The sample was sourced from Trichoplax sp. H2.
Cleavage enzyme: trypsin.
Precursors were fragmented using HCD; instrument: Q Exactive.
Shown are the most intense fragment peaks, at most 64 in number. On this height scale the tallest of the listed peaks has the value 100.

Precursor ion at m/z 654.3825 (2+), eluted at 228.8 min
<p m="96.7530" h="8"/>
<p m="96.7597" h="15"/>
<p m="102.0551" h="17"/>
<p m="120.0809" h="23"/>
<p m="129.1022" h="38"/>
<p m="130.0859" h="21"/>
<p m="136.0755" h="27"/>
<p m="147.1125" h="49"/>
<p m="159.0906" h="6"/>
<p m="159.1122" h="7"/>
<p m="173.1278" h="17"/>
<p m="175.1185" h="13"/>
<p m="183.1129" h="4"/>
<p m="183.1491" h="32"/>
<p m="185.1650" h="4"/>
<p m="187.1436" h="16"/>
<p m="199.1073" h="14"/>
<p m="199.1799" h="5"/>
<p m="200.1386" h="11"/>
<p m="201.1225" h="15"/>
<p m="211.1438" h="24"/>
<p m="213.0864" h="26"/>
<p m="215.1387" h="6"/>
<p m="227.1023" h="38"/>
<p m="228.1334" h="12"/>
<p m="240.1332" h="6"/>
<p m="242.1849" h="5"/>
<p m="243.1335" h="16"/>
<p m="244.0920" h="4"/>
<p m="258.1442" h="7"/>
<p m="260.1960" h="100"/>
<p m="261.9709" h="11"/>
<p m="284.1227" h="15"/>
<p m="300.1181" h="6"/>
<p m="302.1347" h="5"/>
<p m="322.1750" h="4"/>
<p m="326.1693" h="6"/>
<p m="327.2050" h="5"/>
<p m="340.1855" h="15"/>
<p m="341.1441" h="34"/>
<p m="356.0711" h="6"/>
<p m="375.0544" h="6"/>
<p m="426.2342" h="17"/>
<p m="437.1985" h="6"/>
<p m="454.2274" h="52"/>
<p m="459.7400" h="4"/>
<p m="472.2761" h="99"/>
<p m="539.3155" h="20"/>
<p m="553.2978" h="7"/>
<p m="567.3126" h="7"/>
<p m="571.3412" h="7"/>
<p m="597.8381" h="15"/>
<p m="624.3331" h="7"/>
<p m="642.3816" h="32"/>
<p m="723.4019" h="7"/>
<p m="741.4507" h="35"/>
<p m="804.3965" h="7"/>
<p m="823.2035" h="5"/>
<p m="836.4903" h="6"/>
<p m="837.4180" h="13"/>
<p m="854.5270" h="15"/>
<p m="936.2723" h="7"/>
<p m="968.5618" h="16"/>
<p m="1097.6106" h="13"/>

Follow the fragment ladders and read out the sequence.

Precursor at m/z 654.3825 and 2+, hence neutral mass 1306.750 Da.

y series read C-terminus first; origin at water plus a proton (19.018):
y1 147.1125: +128.0947 = K
y2 260.1960: +113.0835 = L/I
y4 472.2761: +212.0801 = a gap, perhaps D + P
y5 571.3412: +99.0651 = V
y6 642.3816: +71.0404 = A
y7 741.4507: +99.0691 = V
y8 854.5270: +113.0763 = L/I
y9 968.5618: +114.0348 = N
y10 1097.6106: +129.0488 = E
From: last y ion; to: whole peptide (MH+); difference: 210.15 = a gap, perhaps L/I + P

b ladder (N-terminus first), start = proton (1.007):
b2 211.1438: +210.1365 = a gap, perhaps L/I + P
b3 340.1855: +129.0417 = E
b4 454.2274: +114.0419 = N
b5 567.3126: +113.0852 = L/I
b(n) 836.4903: +269.1777 = a gap, perhaps L/I + R

Reading, N- to C-terminus: [210.1365]ENLVAV[212.0801]LK (unresolved stretches are given as masses). Read L as L or I.

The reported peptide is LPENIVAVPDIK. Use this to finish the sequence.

210.1365: LP, 210.137 by calculation
212.0801: PD, 212.080 by calculation
Calculated mass 1306.750 Da; observed 1306.750 Da.

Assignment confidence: very high, 99%
Annotation: 102.0551: imm(E); 129.1022: y1-H2O+; 130.0859: y1-NH3+; 147.1125: y1+; 183.1491: a2+; 199.1073: internal PE-CO; 200.1386: internal NI-CO; 211.1438: b2+; 213.0864: internal PD; 227.1023: internal PE; 228.1334: internal NI; 242.1849: y2-H2O+; 244.0920: internal EN; 260.1960: y2+; 322.1750: b3-H2O+; 326.1693: internal PDI; 340.1855: b3+; 341.1441: internal PEN; 426.2342: a4+; 437.1985: b4-NH3+; 454.2274: b4+; 472.2761: y4+; 539.3155: a5+; 553.2978: internal PENIV; 567.3126: b5+; 571.3412: y5+; 597.8381: y11++; 624.3331: internal PENIVA; 642.3816: y6+; 741.4507: y7+; 836.4903: b8+; 854.5270: y8+; 968.5618: y9+; 1097.6106: y10+